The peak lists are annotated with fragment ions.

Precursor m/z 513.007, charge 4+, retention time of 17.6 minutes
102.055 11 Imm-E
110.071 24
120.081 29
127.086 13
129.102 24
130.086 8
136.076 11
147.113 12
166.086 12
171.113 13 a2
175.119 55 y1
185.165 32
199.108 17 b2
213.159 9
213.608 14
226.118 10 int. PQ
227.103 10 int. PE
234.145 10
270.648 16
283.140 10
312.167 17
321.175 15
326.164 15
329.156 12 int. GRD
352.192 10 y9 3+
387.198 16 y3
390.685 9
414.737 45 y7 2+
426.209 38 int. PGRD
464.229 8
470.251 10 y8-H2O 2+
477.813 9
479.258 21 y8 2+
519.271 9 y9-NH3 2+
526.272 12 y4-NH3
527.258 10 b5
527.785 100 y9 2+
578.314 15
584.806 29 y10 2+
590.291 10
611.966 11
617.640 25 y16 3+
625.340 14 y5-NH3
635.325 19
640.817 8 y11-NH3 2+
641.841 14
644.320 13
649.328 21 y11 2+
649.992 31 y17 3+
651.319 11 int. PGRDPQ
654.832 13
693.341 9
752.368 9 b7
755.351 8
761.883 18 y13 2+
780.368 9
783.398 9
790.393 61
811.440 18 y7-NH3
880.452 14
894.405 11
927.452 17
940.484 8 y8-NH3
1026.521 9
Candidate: TPGRDPQENPESVVRPDR
Estimated confidence: confident
Other contenders: n/a
Modified residues: none
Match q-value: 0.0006
Protein match: Ras-related protein Rab-10 (O3P69_000899, A0AAW0USH7)
Residues: 174-191
Measured neutral mass: 2047.999 Da
Order not fixed by the main ion series: G3-D5, P6-Q7, S12-R15, P16-D17

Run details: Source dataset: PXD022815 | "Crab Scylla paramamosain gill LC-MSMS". organism=Scylla paramamosain. For digestion, trypsin was used. Acquisition details: instrument Orbitrap Fusion Lumos, fragmentation HCD.